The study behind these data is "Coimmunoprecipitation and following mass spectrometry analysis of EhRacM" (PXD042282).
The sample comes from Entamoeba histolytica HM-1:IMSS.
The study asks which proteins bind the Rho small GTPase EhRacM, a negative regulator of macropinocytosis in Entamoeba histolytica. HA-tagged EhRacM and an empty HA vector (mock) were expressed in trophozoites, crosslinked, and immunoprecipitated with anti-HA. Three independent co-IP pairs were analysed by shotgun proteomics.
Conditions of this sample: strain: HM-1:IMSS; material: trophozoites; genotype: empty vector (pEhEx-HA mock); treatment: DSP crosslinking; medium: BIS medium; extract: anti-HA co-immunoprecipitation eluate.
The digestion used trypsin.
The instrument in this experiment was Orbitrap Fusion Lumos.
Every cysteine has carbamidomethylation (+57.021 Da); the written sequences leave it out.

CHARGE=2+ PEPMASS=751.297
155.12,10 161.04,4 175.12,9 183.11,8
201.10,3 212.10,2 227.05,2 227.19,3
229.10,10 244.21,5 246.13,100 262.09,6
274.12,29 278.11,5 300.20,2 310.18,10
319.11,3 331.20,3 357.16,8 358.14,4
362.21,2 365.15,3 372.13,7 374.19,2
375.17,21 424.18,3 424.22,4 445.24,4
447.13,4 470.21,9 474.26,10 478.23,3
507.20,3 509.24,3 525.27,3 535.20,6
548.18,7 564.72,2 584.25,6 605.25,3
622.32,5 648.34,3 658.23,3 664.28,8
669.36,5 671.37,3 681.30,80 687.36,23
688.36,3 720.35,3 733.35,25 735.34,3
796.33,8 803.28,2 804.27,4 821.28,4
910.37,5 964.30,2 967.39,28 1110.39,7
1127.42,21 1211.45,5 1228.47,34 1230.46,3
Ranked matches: {"CLTCGNDPNCYK": "very high, 99%"}
PTMs: only the fixed ones
Chemical formula: C59H92N18O22S3
Share of listed intensity explained: 67%
Bonds covered: 9 of 11
Neutral mass: 1500.579 Da
Assignments:
- int PN, 212.10
- a2, 246.13
- int TC, 262.09
- b2, 274.12
- y2, 310.18
- b3-18, 357.16
- int PNC, 372.13
- b3, 375.17
- int CGND, 447.13
- y3, 470.21
- a4, 507.20
- b4, 535.20
- y4, 584.25
- y5-17, 664.28
- y5, 681.30
- y6, 796.33
- b7-18, 803.28
- b7, 821.28
- y7, 910.37
- y8, 967.39
- y9-17, 1110.39
- y9, 1127.42
- y10-17, 1211.45
- y10, 1228.47